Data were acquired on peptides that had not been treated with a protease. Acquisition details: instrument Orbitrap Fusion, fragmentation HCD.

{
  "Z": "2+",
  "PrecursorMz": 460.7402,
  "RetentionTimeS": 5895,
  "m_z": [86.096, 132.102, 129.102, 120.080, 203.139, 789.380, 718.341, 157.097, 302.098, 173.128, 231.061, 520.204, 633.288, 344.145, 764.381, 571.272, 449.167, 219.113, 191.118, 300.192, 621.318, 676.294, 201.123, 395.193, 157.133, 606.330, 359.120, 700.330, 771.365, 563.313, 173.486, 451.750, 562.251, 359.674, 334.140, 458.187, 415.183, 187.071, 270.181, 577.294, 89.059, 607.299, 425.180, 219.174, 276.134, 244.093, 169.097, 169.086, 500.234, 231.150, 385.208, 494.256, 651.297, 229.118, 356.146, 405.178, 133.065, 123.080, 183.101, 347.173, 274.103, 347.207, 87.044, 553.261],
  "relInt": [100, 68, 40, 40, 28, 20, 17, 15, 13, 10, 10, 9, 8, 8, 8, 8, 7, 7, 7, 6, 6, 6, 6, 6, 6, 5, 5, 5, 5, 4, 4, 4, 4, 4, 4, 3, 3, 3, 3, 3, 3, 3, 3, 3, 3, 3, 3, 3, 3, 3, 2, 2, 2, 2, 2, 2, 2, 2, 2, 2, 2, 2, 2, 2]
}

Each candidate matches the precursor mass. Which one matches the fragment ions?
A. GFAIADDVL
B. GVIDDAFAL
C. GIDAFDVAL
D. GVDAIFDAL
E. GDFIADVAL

Best fit: B
How many b and y ions does each candidate match? 3 for A, 11 for B, 4 for C, 6 for D and 4 for E.

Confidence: very strong, 99%
Peak labels: 86.10: imm. L/I, 120.08: imm. F, 129.10: a2, 132.10: y1, 157.10: b2, 187.07: int DA, 191.12: int AF-CO, 201.12: int ID-CO, 203.14: y2, 219.11: int AF, 229.12: int ID, 231.06: int DD, 270.18: b3, 302.10: int DDA, 334.14: int DAF, 344.15: int IDD, 385.21: b4, 405.18: int DAFA, 415.18: int IDDA, 449.17: int DDAF, 500.23: b5, 553.26: b6-H2O, 571.27: b6, 633.29: y6-H2O, 651.30: y6, 700.33: b7-H2O, 718.34: b7, 764.38: y7, 771.37: b8-H2O, 789.38: b8